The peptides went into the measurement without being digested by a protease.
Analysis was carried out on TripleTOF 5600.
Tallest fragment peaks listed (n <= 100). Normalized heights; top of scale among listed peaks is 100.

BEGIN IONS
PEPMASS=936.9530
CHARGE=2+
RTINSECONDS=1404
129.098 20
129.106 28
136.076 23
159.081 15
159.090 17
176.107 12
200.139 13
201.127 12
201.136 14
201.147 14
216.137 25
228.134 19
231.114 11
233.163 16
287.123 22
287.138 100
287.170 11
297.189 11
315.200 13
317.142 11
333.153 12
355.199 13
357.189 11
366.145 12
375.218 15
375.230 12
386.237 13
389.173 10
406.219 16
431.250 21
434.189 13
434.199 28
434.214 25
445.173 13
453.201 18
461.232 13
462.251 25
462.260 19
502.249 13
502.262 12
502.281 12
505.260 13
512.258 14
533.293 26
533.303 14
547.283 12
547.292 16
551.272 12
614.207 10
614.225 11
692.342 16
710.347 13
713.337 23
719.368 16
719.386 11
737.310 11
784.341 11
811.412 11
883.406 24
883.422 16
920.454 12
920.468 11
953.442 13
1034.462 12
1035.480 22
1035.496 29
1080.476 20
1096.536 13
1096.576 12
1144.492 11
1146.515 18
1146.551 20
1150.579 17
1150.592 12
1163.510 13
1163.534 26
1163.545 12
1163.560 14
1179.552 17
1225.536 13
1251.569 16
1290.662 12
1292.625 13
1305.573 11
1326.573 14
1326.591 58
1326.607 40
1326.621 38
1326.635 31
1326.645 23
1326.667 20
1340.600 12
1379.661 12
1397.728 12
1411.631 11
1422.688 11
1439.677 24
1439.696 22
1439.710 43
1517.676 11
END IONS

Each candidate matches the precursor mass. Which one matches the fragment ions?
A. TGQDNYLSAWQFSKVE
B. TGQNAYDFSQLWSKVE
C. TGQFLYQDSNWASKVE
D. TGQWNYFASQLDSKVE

It is C, TGQFLYQDSNWASKVE. b and y ions matched to peaks: 4 for A, 5 for B, 16 for C and 4 for D.

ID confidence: 0.90
Interpreted peaks: y3 = 375.22; y4 = 462.26; y5 = 533.29; y6 = 719.37; y8 = 920.45; y9 = 1035.48; y10 = 1163.53; y11 = 1326.59; y12 = 1439.68; b3 = 287.14; b4 = 434.20; b5 = 547.28; b6 = 710.35; b8 = 953.44; b11 = 1340.60; b12 = 1411.63; y10-NH3 = 1146.52; b6-H2O = 692.34; ASK internal = 287.17; SKV internal = 315.20; GQF internal = 333.15; ASKV internal = 386.24; imm Y = 136.08; imm W = 159.09